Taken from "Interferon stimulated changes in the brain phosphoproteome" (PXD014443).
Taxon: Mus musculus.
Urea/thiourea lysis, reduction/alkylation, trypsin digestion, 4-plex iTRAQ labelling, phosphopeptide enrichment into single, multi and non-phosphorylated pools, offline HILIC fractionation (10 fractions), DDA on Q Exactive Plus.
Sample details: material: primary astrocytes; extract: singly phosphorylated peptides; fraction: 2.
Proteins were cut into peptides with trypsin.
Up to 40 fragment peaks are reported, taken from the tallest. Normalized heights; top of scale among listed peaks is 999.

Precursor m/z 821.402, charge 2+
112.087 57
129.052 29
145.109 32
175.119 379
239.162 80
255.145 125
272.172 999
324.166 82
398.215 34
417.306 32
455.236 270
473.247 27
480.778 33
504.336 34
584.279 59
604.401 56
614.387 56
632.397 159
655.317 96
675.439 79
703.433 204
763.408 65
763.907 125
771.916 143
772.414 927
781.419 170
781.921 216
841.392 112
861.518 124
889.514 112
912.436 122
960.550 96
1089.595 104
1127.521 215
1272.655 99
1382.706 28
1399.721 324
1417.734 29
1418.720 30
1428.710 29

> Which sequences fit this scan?
1. [iTRAQ4plex]-K[iTRAQ4plex]SQAWAEGGS[Phospho]PR - near certain

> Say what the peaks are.
y2 = 272.172, parent-H3PO4^2 = 772.414, y1 = 175.119, y5-H3PO4 = 455.236, y11-H3PO4 = 1127.521, b4 = 703.433, b3 = 632.397, y2-NH3 = 255.145, a5 = 861.518, y9-H3PO4 = 912.436, b5 = 889.514, y8-H3PO4 = 841.392, b7 = 1089.595, b10-H3PO4 = 1272.655, b6 = 960.550, y7-H3PO4 = 655.317, a4 = 675.439, y6-H3PO4 = 584.279, imm R-NH3 = 112.087, a3 = 604.401, b3-H2O = 614.387, b2 = 504.336, y4-H3PO4 = 398.215, b6^2 = 480.778, tag ion = 145.109, b1 = 417.306